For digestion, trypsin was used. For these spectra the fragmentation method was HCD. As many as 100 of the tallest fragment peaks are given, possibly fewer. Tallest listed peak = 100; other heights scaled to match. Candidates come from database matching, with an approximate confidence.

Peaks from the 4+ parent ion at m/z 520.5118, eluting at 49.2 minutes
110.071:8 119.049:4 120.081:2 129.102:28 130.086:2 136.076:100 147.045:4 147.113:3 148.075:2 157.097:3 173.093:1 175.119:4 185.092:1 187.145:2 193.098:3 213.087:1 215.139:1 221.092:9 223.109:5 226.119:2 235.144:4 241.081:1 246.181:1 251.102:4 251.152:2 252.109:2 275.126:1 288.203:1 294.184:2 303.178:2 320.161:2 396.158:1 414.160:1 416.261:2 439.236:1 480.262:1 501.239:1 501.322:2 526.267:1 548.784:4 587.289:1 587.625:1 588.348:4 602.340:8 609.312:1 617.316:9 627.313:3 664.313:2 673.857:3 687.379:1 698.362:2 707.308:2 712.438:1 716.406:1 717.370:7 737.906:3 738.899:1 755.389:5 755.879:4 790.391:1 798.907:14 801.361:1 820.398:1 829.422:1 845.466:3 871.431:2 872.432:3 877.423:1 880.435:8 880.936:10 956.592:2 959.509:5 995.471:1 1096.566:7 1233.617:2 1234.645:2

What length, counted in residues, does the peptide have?
16 amino acid residues.

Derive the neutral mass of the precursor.
Mass (neutral) 2078.018 Da, computed as (m/z − 1.00728) × 4.

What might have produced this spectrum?
1) YGVYSYIHHNKDWIQR - 99%

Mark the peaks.
110.071	Imm-H
129.102	internal GV-CO
136.076	Imm-Y
157.097	internal GV
175.119	y1
193.098	a2
221.092	b2
223.109	internal YS-CO
251.102	internal YS
251.152	internal IH
252.109	internal HN
275.126	internal HH
303.178	y2
320.161	b3
416.261	y3
480.262	y7++
548.784	y8++
587.289	y13+++
587.625	y13+++ M+1
602.340	y4
617.316	y9++
673.857	y10++
717.370	y5
755.389	y11++
790.391	y12-NH3++
798.907	y12++
845.466	y6
871.431	y13-H2O++
880.435	y13++
880.936	y13++ M+1
959.509	y7
1096.566	y8
1233.617	y9

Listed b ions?
b2 and b3.

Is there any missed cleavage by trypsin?
After K11; 1 in total.

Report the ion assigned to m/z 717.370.
The signal at m/z 717.370 corresponds to y5, namely the last 5 residues (DWIQR), charge 1+.